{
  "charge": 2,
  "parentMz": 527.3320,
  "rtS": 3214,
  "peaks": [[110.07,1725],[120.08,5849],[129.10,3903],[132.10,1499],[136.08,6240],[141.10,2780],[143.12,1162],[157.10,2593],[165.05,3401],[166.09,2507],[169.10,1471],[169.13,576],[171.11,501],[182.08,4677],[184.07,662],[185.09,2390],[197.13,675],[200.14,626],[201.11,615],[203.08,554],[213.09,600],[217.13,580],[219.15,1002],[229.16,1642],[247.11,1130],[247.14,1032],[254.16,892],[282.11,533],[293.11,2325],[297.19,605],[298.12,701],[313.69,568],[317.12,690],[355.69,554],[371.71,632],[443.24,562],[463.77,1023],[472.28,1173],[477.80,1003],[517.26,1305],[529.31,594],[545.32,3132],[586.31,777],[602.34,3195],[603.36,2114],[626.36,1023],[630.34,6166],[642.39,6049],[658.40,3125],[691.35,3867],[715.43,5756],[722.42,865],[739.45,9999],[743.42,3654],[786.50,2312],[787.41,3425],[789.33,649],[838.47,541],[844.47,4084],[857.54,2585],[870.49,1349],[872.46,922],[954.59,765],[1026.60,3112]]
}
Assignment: VPAKLWARI
Match confidence: fairly confident, 90%
PTMs: none
Molecular formula: C51H84N14O10
Precursor mass error: -0.0 ppm
Explained intensity: 12%
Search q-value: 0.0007
From protein: Lethal(2) giant larvae protein homolog 1 (LLGL1, Q15334)
Residues: 404-412
Taxon: Homo sapiens
Observed mass: 1052.649 Da
Annotated peaks: 545.32 (y4) | 658.40 (y5) | 857.54 (y7) | 786.50 (y6) | 132.10 (y1) | 477.80 (y8(2+)) | 954.59 (y8) | 197.13 (b2) | 169.13 (a2)

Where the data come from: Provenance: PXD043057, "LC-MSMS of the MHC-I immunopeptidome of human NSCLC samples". Sample organism: Homo sapiens. Conditions of this sample: material: lung tumor tissue; clinical group: non-small cell lung carcinoma; extract: MHC class I immunoprecipitation (W6/32), eluted peptides. Note that the peptides were measured with no protease digestion. Instrument used: orbitrap.